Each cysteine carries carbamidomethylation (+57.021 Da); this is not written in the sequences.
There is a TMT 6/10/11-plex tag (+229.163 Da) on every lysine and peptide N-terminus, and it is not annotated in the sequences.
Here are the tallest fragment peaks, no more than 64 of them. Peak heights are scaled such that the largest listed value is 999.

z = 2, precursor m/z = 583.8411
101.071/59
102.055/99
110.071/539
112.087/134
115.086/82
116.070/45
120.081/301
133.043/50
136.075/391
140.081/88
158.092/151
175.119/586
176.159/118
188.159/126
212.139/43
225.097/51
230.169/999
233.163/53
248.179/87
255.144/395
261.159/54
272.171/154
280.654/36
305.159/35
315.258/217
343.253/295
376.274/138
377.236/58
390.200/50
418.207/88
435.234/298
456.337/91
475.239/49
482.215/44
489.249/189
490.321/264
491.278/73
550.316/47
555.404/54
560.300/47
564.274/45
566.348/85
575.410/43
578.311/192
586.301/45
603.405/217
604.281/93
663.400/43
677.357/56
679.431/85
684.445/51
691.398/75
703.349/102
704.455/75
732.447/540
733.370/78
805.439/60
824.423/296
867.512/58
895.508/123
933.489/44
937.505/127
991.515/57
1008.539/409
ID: IFIEYPR
Probability: 0.99
Mods: only the fixed ones | Molecular formula: C54[13C]4H88N11[15N]O13 | Intensity explained: 62% | From protein: Uncharacterized protein (NEMVEDRAFT_v1g183914, A7RZW7) | Protein positions: 77-83 | Organism: Nematostella vectensis
Annotation: 102.06 = E immonium, 112.09 = R-NH3 immonium, 120.08 = F immonium, 136.08 = Y immonium, 158.09 = y(1)-NH3+, 175.12 = y(1)+, 230.17 = tag ion, 233.16 = internal FI-CO, 255.14 = y(2)-NH3+, 261.16 = internal FI, 272.17 = y(2)+, 315.26 = a(1)+, 343.25 = b(1)+, 390.20 = internal FIE, 418.21 = y(3)-NH3+, 435.23 = y(3)+, 490.32 = b(2)+, 564.27 = y(4)+, 575.41 = a(3)+, 603.41 = b(3)+, 677.36 = y(5)+, 704.46 = a(4)+, 732.45 = b(4)+, 824.42 = y(6)+, 867.51 = a(5)+, 895.51 = b(5)+

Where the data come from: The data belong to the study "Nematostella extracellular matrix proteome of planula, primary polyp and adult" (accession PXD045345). Species sampled: Nematostella vectensis. The sample: material: decellularized mesoglea (extracellular matrix). The proteins had been digested by trypsin. The experiment used Q Exactive as its mass spectrometer.